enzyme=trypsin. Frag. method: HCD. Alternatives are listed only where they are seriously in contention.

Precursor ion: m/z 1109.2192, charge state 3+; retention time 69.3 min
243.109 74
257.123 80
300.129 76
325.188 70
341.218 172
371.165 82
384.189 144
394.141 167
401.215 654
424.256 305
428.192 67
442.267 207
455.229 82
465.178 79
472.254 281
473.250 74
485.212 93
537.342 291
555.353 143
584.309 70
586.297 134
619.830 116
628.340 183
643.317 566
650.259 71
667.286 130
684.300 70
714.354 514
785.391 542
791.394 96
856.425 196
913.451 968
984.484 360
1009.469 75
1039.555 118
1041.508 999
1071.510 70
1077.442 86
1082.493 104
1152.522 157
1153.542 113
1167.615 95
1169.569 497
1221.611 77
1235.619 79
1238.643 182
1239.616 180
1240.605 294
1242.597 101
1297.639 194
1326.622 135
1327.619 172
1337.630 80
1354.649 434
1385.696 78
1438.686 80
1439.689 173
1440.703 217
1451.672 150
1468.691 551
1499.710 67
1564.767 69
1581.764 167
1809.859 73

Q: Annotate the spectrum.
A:
401.215 y3+
472.254 y4+
586.297 y5+
643.317 y6+
714.354 y7+
785.391 y8+
856.425 y9+
913.451 y10+
984.484 y11+
1041.508 y12+
1169.569 y13+
1240.605 y14+
1354.649 y16+
1468.691 y17+
1581.764 y18+
791.394 y18++
341.218 b3+
442.267 b4+
555.353 b5+
1039.555 b9+
1167.615 b10+
1238.643 b11+
384.189 y3-NH3+
455.229 y4-NH3+
1337.630 y16-NH3+
1451.672 y17-NH3+
1071.510 y23-NH3++
424.256 b4-H2O+
537.342 b5-H2O+
243.109 int. QN
257.123 int. QQ
300.129 int. NGGA
371.165 int. NQQ
394.141 int. FMD
465.178 int. AFMD
485.212 int. QNNQ

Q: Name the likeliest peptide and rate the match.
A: LVQTIQNNQQAFMDLLNGGAQGAGAAAGNAPER (confidence 0.99)